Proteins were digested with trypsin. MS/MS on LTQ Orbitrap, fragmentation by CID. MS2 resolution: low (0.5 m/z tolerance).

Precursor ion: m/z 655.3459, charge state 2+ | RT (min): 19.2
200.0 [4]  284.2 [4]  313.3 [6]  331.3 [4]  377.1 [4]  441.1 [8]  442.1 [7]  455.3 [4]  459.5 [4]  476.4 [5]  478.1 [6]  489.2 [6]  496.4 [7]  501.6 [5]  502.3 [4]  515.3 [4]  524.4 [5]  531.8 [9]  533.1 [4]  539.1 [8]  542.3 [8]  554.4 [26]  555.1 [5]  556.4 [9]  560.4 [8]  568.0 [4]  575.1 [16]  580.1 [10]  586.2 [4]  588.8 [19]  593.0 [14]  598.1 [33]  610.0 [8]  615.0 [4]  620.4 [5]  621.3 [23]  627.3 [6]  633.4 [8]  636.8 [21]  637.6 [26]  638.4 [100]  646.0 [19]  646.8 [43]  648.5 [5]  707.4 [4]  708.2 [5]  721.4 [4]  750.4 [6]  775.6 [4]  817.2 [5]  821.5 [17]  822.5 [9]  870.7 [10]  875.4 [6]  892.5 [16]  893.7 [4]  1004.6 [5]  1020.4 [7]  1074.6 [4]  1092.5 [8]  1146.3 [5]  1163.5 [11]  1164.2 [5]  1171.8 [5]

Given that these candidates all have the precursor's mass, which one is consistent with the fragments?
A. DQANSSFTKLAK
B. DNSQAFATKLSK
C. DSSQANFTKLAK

DSSQANFTKLAK, listed as C.

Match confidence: 0.99
Assigned peaks:
y3+	331.3
b5+	489.2
y5-H2O+	542.3
y10++	554.4
y5+	560.4
b6-NH3+	586.2
y11-H2O++	588.8
y11++	598.1
y6+	707.4
b7+	750.4
y7+	821.5
y7+ iso1	822.5
y8-NH3+	875.4
y8+	892.5
y8+ iso1	893.7
b10-H2O+	1074.6
b10+	1092.5
b11+	1163.5